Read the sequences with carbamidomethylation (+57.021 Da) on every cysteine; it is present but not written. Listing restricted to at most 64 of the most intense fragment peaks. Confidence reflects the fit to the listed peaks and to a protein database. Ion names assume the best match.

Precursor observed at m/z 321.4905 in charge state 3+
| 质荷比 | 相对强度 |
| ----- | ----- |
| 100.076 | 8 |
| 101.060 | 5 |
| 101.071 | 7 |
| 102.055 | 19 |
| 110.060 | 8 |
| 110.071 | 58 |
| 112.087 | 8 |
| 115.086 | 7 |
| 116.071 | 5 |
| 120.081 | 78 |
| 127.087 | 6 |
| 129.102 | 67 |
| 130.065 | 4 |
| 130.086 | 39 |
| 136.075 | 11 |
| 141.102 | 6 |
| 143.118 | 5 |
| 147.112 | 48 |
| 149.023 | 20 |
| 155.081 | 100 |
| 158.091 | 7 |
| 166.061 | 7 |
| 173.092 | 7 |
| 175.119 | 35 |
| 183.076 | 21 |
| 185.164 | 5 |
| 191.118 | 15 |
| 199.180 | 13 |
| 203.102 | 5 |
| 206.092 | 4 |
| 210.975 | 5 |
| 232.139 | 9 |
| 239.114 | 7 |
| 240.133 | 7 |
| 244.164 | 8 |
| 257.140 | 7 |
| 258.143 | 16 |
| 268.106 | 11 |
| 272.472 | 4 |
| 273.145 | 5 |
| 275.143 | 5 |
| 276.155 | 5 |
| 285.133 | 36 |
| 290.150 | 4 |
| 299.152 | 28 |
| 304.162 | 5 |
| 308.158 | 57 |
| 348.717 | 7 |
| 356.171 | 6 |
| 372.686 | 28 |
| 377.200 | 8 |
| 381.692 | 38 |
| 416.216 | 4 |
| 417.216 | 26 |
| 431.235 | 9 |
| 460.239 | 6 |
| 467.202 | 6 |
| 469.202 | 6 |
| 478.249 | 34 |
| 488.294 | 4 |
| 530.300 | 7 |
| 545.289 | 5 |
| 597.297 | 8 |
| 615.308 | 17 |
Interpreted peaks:
102.055,a1
110.071,H immonium
120.081,F immonium
129.102,y1-H2O
130.086,y1-NH3
147.112,y1
173.092,a2
183.076,b2-H2O
203.102,int. TT
239.114,int. HT
257.140,int. FH-CO
258.143,y2-H2O
276.155,y2
285.133,int. FH
299.152,y5-H2O++
308.158,y5++
356.171,int. AFH
372.686,y6-H2O++
377.200,y3
381.692,y6++
460.239,y4-H2O
467.202,b4-H2O
469.202,int. HTTE
478.249,y4
597.297,y5-H2O
615.308,y5
Putative peptide: EAFHTTEK (high)
Chemical formula: C42H63N11O15
Share of listed intensity explained: 61%
Cleavages seen: 6 of 7
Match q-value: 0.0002
Neutral mass: 961.450 Da
Residues the ladder does not order: E1-A2

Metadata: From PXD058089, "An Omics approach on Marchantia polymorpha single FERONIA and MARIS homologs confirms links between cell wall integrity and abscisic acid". Organism(s): Marchantia polymorpha. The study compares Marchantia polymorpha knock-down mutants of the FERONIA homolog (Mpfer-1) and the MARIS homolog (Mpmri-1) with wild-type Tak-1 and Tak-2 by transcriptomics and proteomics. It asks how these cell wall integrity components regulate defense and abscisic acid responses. Sample details: run type: fraction series; material: thallus with rhizoids; pooled conditions: Tak-1, Tak-2, Mpfer-1, Mpmri-1; extract: strong cation exchange fractionation; fraction: SCX fraction 8. Protease: trypsin. Fragmentation: HCD; instrument: Q Exactive Plus.